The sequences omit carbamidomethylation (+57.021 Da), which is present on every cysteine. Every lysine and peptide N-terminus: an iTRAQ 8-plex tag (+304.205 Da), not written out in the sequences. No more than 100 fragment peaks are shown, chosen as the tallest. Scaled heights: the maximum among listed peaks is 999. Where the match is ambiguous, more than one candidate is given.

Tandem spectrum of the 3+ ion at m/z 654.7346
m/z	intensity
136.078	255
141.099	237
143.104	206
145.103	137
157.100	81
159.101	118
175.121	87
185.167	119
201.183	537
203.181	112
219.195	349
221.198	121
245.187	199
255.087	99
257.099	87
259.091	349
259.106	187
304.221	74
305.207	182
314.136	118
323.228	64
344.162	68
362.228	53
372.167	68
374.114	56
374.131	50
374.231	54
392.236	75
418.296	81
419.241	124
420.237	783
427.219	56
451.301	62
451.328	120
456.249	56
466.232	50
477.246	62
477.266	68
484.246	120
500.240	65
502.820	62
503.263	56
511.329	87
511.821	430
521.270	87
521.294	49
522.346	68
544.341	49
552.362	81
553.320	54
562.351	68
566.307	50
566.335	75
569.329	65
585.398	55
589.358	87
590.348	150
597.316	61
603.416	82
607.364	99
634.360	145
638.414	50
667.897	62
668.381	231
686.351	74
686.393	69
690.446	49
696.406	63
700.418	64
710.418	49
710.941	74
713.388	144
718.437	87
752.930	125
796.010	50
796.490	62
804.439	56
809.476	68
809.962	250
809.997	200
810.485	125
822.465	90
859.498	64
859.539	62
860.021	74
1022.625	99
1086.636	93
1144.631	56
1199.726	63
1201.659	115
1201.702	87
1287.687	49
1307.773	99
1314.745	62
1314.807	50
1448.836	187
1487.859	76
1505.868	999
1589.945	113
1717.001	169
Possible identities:
  N[Deamidated]GLKPSELGLVLL, 99%
Formula: C76[13C]14H156N20[15N]2O25
Monoisotopic mass: 1961.2022 Da
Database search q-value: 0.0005
Observed mass: 1961.182 Da
Residues whose order the peaks leave open: P5-E7
Interpreted peaks: 1505.868: b9, 420.237: b1, 511.821: b4(2+), 668.381: b7(2+), 809.997: b10(2+), 245.187: y2, 1448.836: b8, 590.348: b3, 1022.625: b4, 1487.859: b9-18, 392.236: a1, 477.266: b2, 562.351: a3, 859.498: b11(2+), 502.820: b4-18(2+), 427.219: internal PSEL

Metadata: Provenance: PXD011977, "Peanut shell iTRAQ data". Biological source: Arachis hypogaea. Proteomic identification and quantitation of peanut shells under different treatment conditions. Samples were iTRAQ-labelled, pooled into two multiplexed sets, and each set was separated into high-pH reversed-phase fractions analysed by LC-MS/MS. The sample: run type: fraction series; material: shell; extract: high-pH reversed-phase peptide fraction; itraq channels: mixed treatment conditions. The enzyme used for digestion was trypsin. Note that the instrument was TripleTOF 5600.